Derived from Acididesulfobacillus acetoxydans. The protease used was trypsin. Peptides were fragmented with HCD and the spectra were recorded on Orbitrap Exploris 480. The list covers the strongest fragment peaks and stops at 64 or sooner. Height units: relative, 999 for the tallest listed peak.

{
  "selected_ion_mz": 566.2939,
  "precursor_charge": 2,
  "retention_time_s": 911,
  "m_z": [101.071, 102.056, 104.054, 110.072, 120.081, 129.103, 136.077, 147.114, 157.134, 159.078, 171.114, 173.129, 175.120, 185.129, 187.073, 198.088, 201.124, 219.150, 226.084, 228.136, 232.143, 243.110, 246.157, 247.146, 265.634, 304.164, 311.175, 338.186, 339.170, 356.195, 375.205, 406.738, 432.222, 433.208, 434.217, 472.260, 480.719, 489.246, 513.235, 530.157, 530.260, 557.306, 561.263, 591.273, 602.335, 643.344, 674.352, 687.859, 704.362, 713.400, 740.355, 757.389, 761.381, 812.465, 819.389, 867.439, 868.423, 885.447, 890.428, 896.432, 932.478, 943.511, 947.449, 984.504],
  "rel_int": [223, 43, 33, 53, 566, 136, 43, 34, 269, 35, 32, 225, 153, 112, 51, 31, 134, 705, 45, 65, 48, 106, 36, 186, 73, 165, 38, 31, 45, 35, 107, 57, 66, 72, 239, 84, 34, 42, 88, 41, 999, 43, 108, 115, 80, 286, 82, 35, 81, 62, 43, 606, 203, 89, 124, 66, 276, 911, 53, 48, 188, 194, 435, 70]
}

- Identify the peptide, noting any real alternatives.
  FVQNLPEER
Chance of being right: 99%

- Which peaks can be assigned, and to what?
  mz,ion
530.260,y4
885.447,y7
219.150,a2
757.389,y6
120.081,immonium F
643.344,y5
868.423,y7-NH3
101.071,immonium Q
247.146,b2
304.164,y2
175.120,y1
375.205,b3
243.110,internal QN
513.235,y4-NH3
602.335,b5
265.634,y4^2
433.208,y3
867.439,y7-H2O
228.136,internal VQ
740.355,y6-NH3
102.056,immonium E
489.246,b4
356.195,internal QNL
Likely interfering peptide: ALGESLEAEGR (2+), giving b2 185.129, y2 232.143, y4 432.222, y5 561.263, y6 674.352, y7 761.381, y8 890.428, y9 947.449